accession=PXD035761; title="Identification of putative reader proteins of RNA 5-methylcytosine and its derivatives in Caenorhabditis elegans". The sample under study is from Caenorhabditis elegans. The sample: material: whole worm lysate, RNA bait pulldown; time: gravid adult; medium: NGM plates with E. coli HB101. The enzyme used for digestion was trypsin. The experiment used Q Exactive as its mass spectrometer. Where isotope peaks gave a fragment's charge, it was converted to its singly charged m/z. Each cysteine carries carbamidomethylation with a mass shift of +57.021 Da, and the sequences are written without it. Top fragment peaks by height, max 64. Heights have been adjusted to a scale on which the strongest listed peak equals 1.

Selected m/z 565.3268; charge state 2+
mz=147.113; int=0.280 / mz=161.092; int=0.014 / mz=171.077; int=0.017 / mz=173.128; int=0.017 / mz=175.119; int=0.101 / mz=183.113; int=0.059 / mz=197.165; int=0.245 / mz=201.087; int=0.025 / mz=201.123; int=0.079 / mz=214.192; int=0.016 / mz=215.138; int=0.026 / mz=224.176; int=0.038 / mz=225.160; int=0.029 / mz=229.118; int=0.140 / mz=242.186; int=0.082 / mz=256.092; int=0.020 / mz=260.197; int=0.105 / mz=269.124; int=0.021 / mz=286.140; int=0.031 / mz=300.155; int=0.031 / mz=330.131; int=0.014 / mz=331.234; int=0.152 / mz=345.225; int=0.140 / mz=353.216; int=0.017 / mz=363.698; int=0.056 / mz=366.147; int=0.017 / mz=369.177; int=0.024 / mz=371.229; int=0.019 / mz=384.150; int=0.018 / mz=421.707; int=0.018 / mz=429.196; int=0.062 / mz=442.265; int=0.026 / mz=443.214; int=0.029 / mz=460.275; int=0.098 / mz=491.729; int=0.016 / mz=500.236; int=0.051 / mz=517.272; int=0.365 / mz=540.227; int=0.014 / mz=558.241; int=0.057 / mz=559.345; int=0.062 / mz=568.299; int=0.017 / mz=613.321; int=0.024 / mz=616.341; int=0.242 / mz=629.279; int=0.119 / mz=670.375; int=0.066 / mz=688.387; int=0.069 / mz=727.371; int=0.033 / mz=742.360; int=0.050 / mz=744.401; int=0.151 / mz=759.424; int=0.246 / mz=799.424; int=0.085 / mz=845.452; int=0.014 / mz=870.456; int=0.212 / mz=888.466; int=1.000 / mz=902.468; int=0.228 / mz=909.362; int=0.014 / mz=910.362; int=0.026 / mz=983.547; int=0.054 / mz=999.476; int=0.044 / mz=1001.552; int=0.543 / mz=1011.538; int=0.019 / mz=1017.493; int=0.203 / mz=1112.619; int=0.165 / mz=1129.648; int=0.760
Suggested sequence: KIEAEVEALK
Match confidence: 0.99
Also possible: none close
PTMs: none; Share of listed intensity explained: 62%; Protein match: Myosin-4 (unc-54, P02566); Residues: 951-960; Observed mass: 1128.639 Da; Order not fixed by the main ion series: none
Peaks accounted for:
147.113,y1
260.197,y2
331.234,y3
460.275,y4
559.345,y5
688.387,y6
759.424,y7
888.466,y8
1001.552,y9
242.186,b2
371.229,b3
442.265,b4
670.375,b6
799.424,b7
870.456,b8
983.547,b9
224.176,b2-H2O
225.160,b2-NH3
353.216,b3-H2O
214.192,a2
1129.648,p
201.087,int(EA)
201.123,int(EV-CO)
229.118,int(EV)
300.155,int(AEV)
330.131,int(EAE)
429.196,int(EAEV)
443.214,int(IEAE)